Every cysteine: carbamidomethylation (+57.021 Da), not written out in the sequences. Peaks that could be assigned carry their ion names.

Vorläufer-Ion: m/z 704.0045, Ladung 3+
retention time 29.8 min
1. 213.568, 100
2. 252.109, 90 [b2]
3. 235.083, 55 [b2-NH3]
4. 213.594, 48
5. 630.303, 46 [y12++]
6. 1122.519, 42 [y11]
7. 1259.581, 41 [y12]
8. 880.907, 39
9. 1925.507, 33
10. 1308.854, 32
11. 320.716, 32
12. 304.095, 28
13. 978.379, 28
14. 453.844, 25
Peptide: NHVAGQMLHGGGSK(+42.01)FNSGNR (60%)
Precursor neutral mass: 2108.992 Da

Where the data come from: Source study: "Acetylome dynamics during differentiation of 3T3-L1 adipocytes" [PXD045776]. Species of origin: Mus musculus. Sample details: strain: 3T3-L1; material: differentiating adipocyte cells; extract: acetyl-lysine peptide immunoaffinity enrichment. The protease here was trypsin. The mass spectrometer used for acquisition was Q Exactive HF.